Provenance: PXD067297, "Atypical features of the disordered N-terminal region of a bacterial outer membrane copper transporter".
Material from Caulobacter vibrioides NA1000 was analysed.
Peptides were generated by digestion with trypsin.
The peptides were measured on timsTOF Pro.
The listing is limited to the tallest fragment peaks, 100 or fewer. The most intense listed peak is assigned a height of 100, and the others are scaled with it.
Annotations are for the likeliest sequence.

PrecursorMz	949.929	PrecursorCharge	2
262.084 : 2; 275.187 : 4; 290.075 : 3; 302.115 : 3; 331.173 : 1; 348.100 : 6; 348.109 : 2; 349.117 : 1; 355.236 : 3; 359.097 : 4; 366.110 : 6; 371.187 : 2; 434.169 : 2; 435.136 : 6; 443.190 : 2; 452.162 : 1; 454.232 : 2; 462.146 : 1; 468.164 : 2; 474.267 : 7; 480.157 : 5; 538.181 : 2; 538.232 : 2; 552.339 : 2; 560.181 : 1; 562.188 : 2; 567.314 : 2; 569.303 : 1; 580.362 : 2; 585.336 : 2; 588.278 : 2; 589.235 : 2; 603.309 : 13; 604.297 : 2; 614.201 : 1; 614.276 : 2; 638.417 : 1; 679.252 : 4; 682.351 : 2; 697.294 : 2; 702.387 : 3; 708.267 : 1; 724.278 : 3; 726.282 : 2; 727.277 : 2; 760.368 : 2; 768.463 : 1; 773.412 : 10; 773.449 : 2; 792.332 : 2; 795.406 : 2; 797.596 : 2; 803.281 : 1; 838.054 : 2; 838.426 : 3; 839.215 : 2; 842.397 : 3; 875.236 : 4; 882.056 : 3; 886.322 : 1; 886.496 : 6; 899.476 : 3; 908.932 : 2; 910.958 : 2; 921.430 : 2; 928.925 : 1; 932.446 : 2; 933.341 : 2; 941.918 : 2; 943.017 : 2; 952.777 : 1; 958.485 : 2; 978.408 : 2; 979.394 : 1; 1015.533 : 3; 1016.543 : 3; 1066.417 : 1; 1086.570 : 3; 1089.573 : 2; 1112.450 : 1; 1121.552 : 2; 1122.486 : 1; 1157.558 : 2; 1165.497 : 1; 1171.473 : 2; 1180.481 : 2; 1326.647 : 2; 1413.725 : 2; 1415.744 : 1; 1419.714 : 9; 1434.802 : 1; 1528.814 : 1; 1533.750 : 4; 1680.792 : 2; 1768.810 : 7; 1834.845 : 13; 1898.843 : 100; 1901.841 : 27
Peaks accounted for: {"b3-CH4SO+": 302.115, "b3-H2O+": 348.109, "b3+": 366.110, "a4+": 452.162, "b4-H2O+": 462.146, "y4+": 474.267, "b4+": 480.157, "b5-NH3+": 560.181, "y5+": 603.309, "y6+": 702.387, "b6+": 724.278, "y7+": 773.412, "y8+": 886.496, "y9+": 1015.533, "y9+ iso1": 1016.543, "y10-H2O+": 1157.558, "y13+": 1533.750, "prec+": 1898.843}
Proposed peptides:
- M(+15.99)SMNPFC(+57.02)EIAVEEAVR: tentative, 50%
- MSM(+15.99)NPFC(+57.02)EIAVEEAVR: tentative, 50%
The site of the modification is ambiguous.
From protein: Electron transfer flavoprotein subunit beta (CCNA_00764, A0A0H3C4K0)
Observed mass: 1897.843 Da